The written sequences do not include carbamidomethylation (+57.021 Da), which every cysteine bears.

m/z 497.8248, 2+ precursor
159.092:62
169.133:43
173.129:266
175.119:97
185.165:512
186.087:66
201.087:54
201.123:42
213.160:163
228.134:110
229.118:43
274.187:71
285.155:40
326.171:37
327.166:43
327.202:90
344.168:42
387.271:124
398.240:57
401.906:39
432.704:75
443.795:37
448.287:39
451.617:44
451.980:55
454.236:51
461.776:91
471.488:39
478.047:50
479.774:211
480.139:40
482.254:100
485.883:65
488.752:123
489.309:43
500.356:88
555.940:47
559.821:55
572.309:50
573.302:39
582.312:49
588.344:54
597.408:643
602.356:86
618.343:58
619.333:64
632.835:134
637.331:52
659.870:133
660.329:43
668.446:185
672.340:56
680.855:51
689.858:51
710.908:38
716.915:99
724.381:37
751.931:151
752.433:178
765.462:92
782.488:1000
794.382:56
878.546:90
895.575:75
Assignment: VLNAPIIVR
Posterior probability: 0.99
Modified residues: none
Elemental formula: C46H83N13O11
Monoisotopic mass: 993.6335 Da
Precursor mass error: +1.6 ppm
Organism: Toxoplasma gondii
Order taken from the database: none
Assignments: y1 = 175.119 | a2 = 185.165 | NA internal = 186.087 | b2 = 213.160 | LN internal = 228.134 | y2 = 274.187 | b3 = 327.202 | y3 = 387.271 | b4 = 398.240 | y8²⁺ = 448.287 | precursor-NH3²⁺ = 489.309 | y4 = 500.356 | y5 = 597.408 | y6 = 668.446 | y7-NH3 = 765.462 | y7 = 782.488 | y8-NH3 = 878.546 | y8 = 895.575

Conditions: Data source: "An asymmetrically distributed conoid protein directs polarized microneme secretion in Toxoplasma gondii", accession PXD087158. The sample was prepared from Toxoplasma gondii ME49. Conditions of this sample: extract: streptavidin enrichment of biotinylated proteins, in-gel tryptic digest. Enzymatic digestion was performed using trypsin.